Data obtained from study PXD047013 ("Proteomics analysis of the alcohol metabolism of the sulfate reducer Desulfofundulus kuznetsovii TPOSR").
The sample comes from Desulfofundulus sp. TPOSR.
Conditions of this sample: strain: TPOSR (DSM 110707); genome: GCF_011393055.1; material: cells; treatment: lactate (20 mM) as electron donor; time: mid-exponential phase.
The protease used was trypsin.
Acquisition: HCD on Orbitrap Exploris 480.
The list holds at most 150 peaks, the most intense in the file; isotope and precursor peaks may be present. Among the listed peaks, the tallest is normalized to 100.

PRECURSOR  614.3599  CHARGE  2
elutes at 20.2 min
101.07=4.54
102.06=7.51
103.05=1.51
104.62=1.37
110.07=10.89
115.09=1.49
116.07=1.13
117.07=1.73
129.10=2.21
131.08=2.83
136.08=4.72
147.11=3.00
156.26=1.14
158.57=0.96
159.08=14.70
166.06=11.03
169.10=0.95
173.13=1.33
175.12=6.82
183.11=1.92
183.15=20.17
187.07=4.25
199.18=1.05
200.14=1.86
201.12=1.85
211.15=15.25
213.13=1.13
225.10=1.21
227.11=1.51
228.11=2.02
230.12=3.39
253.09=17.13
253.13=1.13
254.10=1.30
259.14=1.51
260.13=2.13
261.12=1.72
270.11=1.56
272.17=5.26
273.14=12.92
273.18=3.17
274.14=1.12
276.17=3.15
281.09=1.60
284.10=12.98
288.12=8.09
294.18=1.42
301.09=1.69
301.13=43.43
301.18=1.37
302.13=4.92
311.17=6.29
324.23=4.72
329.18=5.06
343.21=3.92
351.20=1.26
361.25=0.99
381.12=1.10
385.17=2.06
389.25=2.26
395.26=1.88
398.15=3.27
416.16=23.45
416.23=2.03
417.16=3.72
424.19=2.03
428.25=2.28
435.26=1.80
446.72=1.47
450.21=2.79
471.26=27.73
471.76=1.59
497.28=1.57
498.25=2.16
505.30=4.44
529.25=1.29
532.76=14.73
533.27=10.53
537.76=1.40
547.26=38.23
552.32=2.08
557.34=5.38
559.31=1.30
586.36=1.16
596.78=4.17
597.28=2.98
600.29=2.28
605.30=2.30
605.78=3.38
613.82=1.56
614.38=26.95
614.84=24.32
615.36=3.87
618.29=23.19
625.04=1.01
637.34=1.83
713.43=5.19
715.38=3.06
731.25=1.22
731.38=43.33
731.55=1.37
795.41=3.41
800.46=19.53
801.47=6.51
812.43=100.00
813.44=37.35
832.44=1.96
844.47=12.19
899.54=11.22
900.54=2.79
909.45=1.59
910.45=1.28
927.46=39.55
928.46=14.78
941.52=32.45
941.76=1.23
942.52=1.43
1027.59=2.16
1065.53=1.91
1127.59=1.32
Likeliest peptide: VTQVSVGPAITR
Conf.: 0.90
Modifications: none
Elemental formula: C53H94N16O17
Monoisotopic mass: 1226.6983 Da
Explained intensity: 11%
Bond coverage: 8 of 11
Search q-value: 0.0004
From protein: DNA segregation ATPase FtsK/SpoIIIE, S-DNA-T family (SAMN02745219_00374, A0A1M6BB59)
Location: 304-315
Precursor neutral mass: 1226.705 Da
Fragment annotation:
mz,ion
800.46,y(8)
899.54,y(9)
175.12,y(1)
801.47,y(8) iso1
311.17,b(3)-18
557.34,y(5)
713.43,y(7)
329.18,b(3)
101.07,Imm-Q
505.30,y(10)-18^2+
276.17,y(2)
900.54,y(9) iso1
428.25,b(4)
389.25,y(3)
498.25,b(5)-17
1027.59,y(10)
183.11,b(2)-18
201.12,b(2)
497.28,b(5)-18
259.14,y(2)-17
173.13,a(2)
Likely co-fragmented peptide: YHDPYYLTR [z=2] - b(2) 301.13, b(3) 416.16, y(4) 552.32, y(5) 715.38, y(6) 812.43, y(7) 927.46